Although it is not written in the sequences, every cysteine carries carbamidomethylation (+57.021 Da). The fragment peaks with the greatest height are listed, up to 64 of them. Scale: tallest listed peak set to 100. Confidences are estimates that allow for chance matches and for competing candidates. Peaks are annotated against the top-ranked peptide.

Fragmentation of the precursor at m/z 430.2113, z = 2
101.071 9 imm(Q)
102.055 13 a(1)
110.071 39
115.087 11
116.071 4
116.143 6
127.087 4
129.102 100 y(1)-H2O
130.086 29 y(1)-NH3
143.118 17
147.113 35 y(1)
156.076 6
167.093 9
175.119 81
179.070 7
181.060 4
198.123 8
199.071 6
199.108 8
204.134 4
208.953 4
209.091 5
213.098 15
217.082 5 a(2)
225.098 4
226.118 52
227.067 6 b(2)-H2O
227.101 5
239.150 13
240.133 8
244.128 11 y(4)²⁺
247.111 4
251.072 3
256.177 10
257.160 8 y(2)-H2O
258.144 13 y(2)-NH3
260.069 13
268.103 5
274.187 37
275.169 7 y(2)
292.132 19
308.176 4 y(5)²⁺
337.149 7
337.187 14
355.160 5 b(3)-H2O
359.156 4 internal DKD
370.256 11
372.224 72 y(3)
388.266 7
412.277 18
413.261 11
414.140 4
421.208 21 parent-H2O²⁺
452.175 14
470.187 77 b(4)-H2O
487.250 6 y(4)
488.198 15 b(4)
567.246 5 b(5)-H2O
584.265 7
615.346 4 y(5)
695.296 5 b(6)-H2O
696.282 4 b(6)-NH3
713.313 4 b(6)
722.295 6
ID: EDKDPQK
Confidence in the match: 0.99
PTMs: none
Chemical formula: C35H58N10O15
Calculated mass: 858.4083 Da
Bond coverage: 5 of 6
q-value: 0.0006
Source protein: Neutrophil gelatinase-associated lipocalin (LCN2, P80188)
Protein's organism: Homo sapiens
Neutral mass: 858.408 Da
Order not shown by the fragments: E1-D2

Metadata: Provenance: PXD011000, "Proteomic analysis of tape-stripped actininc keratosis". Sampled organism(s): Homo sapiens. Conditions of this sample: material: skin stratum corneum (tape strip); clinical group: normal skin. The digesting enzyme was trypsin. Data were collected with HCD fragmentation on Q Exactive.